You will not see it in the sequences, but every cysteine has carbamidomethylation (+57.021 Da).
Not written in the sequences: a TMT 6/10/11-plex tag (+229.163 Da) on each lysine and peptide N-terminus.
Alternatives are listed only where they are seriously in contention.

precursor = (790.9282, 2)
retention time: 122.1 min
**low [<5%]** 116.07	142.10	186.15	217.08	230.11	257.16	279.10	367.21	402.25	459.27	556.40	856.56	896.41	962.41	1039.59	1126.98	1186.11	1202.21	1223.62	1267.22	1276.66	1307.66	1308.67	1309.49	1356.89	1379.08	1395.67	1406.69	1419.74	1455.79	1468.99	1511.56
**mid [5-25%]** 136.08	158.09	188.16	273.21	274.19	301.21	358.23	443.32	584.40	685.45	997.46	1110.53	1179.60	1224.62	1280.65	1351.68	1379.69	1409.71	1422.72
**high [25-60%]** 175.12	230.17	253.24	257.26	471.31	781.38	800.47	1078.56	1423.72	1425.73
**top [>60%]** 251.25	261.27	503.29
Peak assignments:
136.08 Y immonium
158.09 y1-NH3
175.12 y1
217.08 int TD
230.11 int TQ
230.17 cleaved tag
257.16 y2-NH3
273.21 a1
274.19 y2
279.10 int DY
301.21 b1
358.23 b2
402.25 y3
443.32 a3
471.31 b3
503.29 y4
556.40 a4
584.40 b4
685.45 b5
781.38 y6
800.47 b6
896.41 y7
997.46 y8
1078.56 b8
1110.53 y9
1179.60 b9
1223.62 y10
1280.65 y11
1307.66 b10
Possible identities:
  AGLLTDYDTQVR - 99%
PTMs: only the fixed ones; Elemental formula: C66[13C]4H114N17[15N]O23; Calculated monoisotopic mass: 1579.8409 Da; Error: +0.6 ppm; Intensity explained: 50%; Bonds covered: 10 of 11; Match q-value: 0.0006; Neutral mass: 1579.842 Da; Residues the ladder does not order: Y7-D8

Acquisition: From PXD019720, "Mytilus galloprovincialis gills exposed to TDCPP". The sample derives from Mytilus galloprovincialis. Experimental condition: run type: fraction series; material: gills; mixed conditions: control, solvent control (acetone) and TDCPP 10 µg/L at 7 and 28 days; extract: high pH reversed-phase peptide fraction; fraction: fraction 3. The digesting enzyme was trypsin. Measured on LTQ Orbitrap Elite.